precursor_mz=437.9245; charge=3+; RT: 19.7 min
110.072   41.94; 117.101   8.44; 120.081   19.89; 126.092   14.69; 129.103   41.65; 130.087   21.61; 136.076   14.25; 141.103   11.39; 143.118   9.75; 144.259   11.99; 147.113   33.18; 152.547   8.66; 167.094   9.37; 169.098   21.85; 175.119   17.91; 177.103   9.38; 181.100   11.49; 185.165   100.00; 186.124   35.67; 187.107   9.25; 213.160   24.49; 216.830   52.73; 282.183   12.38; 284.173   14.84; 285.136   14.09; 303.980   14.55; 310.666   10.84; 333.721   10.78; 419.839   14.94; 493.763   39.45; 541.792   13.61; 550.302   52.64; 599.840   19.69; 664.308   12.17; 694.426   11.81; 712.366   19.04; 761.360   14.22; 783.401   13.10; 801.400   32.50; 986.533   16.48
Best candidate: LVIK[Carbamidomethyl]NQQFHK [90%]
Modified residues: carbamidomethylation on K4 | Molecular formula: C60H98N18O15 | Precursor mass error: +4.4 ppm | Explained intensity: 54% | Bond coverage: 6 of 9 | From protein: Non-POU domain-containing octamer-binding protein (NONO, Q15233) | Protein's organism: Homo sapiens | Stretches of unproven order: N5-F8
Marked peaks: [(147.113, "y1"), (284.173, "y2"), (801.400, "y6"), (493.763, "y7^2"), (550.302, "y8^2"), (599.840, "y9^2"), (213.160, "b2"), (129.103, "y1-H2O"), (130.087, "y1-NH3"), (541.792, "y8-NH3^2"), (185.165, "a2"), (285.136, "internal FH"), (110.072, "imm(H)"), (120.081, "imm(F)")]

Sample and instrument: The specimen is from Homo sapiens. Cleaved with trypsin. The fragmentation method was HCD, and the measurements were made on Q Exactive.